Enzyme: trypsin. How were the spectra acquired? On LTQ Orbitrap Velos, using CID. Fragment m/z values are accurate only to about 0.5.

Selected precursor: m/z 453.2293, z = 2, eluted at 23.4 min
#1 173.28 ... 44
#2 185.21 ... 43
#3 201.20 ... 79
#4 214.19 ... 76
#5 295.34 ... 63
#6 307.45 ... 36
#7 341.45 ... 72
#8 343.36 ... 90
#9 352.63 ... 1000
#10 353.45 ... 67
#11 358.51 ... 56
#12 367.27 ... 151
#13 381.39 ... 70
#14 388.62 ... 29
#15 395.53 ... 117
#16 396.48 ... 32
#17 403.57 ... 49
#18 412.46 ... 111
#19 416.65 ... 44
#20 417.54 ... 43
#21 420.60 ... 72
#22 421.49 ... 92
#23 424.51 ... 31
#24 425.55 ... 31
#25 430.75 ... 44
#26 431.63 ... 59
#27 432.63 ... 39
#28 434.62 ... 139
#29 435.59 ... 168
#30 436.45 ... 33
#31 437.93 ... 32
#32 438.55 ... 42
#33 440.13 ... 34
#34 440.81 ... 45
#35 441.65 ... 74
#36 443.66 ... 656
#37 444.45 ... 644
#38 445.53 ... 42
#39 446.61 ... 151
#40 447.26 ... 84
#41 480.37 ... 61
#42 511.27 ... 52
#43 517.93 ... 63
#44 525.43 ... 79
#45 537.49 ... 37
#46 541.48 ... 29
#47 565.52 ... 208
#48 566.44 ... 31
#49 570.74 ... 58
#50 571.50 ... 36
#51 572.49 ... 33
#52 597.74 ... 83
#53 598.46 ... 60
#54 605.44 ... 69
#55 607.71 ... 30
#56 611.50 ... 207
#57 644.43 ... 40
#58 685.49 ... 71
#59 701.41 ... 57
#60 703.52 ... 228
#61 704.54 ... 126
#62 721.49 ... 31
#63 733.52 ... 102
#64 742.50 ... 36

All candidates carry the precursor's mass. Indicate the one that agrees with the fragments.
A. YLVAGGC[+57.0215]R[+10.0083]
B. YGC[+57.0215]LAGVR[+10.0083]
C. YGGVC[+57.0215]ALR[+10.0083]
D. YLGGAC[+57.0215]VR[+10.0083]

B, namely YGC[+57.0215]LAGVR[+10.0083].

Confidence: very high, 98%
Fragment ions: {"185.21": "y_1", "341.45": "y_3", "343.36": "y_6^2", "381.39": "b_3", "412.46": "y_4", "525.43": "y_5", "565.52": "b_5", "566.44": "b_5 13C", "685.49": "y_6", "703.52": "b_7-H2O", "704.54": "b_7-H2O 13C", "721.49": "b_7", "742.50": "y_7"}